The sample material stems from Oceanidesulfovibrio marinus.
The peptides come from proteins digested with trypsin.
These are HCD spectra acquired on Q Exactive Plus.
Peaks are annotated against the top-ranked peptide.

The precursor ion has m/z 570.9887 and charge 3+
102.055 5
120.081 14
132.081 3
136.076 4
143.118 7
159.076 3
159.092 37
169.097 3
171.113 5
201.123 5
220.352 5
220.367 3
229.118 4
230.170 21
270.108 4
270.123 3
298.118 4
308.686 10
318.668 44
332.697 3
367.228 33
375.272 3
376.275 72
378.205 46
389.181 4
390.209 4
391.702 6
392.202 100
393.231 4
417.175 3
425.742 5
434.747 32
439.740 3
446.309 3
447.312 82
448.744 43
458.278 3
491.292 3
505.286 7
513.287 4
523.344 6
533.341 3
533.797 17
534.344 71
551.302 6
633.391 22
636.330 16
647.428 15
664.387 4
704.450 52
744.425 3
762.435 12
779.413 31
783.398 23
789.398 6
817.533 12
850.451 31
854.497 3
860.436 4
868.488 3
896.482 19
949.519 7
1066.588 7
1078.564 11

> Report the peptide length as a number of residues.
Length: 11 residues.

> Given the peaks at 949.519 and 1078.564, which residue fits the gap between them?
Gap: 129.045 | Match: glutamate (E) | Residue mass: 129.043

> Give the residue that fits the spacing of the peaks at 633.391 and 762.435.
The gap amounts to 129.044; the matching residue is glutamate (E) at residue mass 129.043.

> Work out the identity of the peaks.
{"y1 +K[TMT6plex]": 376.275, "y2 +A": 447.312, "y3 +W": 633.391, "y4 +E": 762.435, "b1 +[TMT6plex]-Y": 393.231, "b3 +TG": 551.302, "b4 +L": 664.387, "b5 +D": 779.413, "b6 +A": 850.451, "b7 +V": 949.519, "b8 +E": 1078.564, "y3-NH3(2+)": 308.686, "y4-H2O": 744.425, "E immonium": 102.055, "Y immonium": 136.076, "W immonium": 159.092, "whole tag": 230.170}

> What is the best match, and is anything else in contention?
[TMT6plex]-YTGLDAVEWAK[TMT6plex]
Conf.: 99%
Apparently also in the isolation window: [TMT6plex]-HPGDFLLGLSAK[TMT6plex], 3+, precursor 571.68. Ions: y3 534.344, b4 636.330, y4 647.428, y5 704.450, b5 783.398, y6 817.533, b6 896.482, b8 1066.588